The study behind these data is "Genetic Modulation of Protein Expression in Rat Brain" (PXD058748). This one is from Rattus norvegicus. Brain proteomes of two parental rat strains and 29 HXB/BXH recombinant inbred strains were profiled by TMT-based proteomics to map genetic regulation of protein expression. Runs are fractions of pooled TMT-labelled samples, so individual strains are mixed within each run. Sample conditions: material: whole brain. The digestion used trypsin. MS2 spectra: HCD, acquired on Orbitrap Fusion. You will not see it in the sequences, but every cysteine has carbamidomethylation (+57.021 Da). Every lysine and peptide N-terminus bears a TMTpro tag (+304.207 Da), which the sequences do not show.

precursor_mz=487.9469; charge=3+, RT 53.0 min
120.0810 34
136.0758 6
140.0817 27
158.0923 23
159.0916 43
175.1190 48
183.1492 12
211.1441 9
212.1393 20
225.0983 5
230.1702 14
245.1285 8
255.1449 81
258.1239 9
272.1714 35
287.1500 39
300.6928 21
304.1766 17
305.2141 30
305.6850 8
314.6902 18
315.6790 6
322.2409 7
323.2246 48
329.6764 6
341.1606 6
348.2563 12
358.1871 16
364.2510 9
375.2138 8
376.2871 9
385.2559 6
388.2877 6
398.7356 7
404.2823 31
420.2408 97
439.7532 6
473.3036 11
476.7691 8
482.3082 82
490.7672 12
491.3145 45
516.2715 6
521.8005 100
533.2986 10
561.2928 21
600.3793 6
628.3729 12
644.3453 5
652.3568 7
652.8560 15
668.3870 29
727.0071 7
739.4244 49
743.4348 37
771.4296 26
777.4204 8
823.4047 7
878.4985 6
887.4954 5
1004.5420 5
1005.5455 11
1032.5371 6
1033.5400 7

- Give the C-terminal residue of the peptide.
  Arginine, i.e. R.

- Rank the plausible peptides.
  - DFRAWPLPR (very strong)

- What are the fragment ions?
  521.8005 y8²⁺ | 420.2408 b1 | 482.3082 y4 | 255.1449 y2-NH3 | 739.4244 y6 | 175.1190 y1 | 159.0916 imm(W) | 272.1714 y2 | 120.0810 imm(F) | 305.2141 whole tag | 668.3870 y5 | 158.0923 y1-NH3 | 561.2928 internal-FRAW | 304.1766 internal-FR | 490.7672 b5²⁺ | 183.1492 internal-PL-CO | 258.1239 internal-AW | 211.1441 internal-PL | 777.4204 b4-NH3 | 375.2138 internal-FRA | 385.2559 y3 | 439.7532 y7-NH3²⁺ | 878.4985 y7-NH3

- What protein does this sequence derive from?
  Microtubule-associated protein 6 (Map6, Q63560), residues 157 to 165.